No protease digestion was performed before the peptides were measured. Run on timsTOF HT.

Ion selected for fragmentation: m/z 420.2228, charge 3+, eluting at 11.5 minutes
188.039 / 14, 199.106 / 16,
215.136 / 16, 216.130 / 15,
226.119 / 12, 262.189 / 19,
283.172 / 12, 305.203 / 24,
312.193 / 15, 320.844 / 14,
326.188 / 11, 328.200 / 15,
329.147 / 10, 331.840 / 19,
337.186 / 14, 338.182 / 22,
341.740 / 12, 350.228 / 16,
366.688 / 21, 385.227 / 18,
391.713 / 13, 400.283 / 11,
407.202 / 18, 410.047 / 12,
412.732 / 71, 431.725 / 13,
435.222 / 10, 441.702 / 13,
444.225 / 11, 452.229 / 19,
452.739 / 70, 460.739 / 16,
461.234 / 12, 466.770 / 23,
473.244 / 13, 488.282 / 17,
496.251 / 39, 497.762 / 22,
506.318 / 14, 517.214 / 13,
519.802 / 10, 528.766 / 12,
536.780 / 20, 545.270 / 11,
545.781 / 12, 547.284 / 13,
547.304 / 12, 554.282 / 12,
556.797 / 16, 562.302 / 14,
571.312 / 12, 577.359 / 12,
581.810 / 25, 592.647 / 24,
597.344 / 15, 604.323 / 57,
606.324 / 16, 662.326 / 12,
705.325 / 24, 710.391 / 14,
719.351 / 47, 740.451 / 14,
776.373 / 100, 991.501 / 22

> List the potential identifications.
PAVSKGDGMRGLA
Confidence: near certain
Could also be: none

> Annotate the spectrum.
547.304 = y(5)+ | 604.323 = y(6)+ | 719.351 = y(7)+ | 776.373 = y(8)+ | 452.739 = y(9)++ | 991.501 = y(10)+ | 496.251 = y(10)++ | 545.781 = y(11)++ | 528.766 = b(11)++ | 444.225 = y(9)-NH3++ | 536.780 = y(11)-H2O++ | 337.186 = b(4)-H2O+